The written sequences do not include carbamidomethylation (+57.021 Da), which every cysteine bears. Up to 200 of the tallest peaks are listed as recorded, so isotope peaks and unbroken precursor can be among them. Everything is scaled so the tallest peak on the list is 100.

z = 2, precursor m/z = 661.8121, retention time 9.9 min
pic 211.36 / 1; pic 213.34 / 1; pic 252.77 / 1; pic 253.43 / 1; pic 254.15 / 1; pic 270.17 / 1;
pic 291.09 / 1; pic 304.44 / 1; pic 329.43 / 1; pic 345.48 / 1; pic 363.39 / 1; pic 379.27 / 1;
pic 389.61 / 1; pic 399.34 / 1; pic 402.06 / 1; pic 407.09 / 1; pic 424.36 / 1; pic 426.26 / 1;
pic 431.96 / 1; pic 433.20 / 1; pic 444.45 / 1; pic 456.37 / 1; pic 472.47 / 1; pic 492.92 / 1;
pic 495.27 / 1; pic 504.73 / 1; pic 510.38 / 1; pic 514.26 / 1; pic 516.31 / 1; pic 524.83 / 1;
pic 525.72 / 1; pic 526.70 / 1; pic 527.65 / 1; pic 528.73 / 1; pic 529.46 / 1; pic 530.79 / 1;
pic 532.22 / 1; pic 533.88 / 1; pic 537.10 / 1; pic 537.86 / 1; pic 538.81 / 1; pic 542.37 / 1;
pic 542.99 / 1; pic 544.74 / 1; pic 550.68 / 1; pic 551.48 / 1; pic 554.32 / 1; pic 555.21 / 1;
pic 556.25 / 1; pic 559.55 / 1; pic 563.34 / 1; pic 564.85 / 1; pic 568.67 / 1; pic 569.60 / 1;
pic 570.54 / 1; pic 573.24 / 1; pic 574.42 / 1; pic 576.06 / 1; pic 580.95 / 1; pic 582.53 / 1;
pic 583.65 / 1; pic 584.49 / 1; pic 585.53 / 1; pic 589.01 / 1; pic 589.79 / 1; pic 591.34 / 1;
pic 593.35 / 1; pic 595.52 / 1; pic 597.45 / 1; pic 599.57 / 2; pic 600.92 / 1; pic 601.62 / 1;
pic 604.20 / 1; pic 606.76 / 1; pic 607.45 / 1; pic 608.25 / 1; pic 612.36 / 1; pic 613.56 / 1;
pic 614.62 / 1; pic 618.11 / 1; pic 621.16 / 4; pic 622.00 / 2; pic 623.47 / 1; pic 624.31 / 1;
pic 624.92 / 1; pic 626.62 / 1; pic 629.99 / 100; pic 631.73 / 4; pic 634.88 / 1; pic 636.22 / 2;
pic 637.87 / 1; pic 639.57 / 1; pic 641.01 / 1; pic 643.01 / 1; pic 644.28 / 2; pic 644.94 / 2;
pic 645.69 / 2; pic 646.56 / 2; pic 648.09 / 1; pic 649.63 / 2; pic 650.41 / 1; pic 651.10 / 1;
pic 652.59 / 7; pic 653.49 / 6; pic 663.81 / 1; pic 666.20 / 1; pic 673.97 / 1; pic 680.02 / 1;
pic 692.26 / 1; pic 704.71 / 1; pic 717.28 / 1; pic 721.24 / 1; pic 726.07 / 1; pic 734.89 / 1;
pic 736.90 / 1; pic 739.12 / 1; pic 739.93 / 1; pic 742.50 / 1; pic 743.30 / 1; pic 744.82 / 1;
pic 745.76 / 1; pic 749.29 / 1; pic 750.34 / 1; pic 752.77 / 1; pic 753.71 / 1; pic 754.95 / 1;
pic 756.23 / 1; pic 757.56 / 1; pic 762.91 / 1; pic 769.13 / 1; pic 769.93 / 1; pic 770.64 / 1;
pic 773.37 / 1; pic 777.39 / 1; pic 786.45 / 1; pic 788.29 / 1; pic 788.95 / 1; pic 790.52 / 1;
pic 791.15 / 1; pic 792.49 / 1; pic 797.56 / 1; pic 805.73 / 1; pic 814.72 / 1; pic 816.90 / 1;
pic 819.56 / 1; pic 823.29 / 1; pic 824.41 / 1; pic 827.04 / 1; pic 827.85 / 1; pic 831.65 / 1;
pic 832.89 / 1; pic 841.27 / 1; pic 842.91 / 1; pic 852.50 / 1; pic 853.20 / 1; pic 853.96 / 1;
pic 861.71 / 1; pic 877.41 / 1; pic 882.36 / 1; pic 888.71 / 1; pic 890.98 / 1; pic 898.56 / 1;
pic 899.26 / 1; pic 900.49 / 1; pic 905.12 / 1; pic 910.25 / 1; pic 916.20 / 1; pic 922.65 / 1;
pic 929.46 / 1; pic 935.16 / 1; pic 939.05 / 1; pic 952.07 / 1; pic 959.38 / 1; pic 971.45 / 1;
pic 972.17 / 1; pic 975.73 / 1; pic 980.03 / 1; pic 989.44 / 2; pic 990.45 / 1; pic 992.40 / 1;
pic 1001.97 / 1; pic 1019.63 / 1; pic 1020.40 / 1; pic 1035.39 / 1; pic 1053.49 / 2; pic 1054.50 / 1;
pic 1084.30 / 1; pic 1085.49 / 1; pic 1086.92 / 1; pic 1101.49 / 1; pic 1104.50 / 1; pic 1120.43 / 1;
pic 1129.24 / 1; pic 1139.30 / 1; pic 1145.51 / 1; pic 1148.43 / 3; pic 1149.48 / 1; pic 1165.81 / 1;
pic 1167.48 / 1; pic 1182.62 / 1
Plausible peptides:
1. LRHMYGM(ox)NER, probability 70%
2. LRHM(ox)YGMNER, probability 20%
Localization is not certain.
Protein's organism: Trichococcus patagoniensis
Observed mass: 1321.610 Da
Ions assigned (best match): 652.59 -> parent-H2O 2+ | 1053.49 -> y8 | 1054.50 -> y8 iso1 | 1148.43 -> b9 | 1149.48 -> b9 iso1

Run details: The sample was prepared from Trichococcus patagoniensis. Conditions of this sample: strain: DSM 18806T; material: cells; treatment: growth at 30 °C; extract: French press lysate, in-gel tryptic digest; fraction: gel slice c. Proteolysis was carried out with trypsin. Instrument and fragmentation method: LTQ Orbitrap, CID. Low-resolution MS/MS; allow 0.5 m/z on fragment masses.